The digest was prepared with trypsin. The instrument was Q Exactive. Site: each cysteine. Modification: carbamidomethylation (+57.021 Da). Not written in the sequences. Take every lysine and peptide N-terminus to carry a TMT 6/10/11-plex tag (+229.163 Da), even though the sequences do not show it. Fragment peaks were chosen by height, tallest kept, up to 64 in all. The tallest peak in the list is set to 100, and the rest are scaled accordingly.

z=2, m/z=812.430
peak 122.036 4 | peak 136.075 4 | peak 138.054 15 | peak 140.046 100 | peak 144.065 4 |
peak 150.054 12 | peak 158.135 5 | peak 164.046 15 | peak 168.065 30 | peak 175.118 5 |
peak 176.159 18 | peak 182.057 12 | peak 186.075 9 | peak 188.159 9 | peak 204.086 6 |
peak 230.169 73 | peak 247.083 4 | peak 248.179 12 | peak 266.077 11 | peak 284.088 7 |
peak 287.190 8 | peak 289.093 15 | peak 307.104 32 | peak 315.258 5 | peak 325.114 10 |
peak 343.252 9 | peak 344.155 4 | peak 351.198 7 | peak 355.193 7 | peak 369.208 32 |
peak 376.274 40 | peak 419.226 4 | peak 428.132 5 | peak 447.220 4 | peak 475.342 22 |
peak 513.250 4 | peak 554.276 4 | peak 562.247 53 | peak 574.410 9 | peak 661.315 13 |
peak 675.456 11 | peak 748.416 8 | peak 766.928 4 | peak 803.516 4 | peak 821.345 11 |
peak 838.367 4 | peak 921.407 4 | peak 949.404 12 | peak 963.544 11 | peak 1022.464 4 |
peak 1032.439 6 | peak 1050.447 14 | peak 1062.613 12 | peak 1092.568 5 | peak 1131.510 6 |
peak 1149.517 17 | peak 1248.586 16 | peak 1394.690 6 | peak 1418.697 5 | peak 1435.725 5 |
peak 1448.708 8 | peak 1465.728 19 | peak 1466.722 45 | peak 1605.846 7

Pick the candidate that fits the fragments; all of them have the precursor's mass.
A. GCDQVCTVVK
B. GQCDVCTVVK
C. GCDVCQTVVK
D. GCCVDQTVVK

Answer: C

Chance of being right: 99%
Assigned peaks: 376.27: y1, 475.34: y2, 574.41: y3, 675.46: y4, 803.52: y5, 963.54: y6, 1062.61: y7, 287.19: b1, 447.22: b2, 562.25: b3, 661.32: b4, 821.35: b5, 949.40: b6, 1050.45: b7, 1149.52: b8, 1248.59: b9, 1032.44: b7-H2O, 1131.51: b8-H2O, 419.23: a2, 921.41: a6, 230.17: intact tag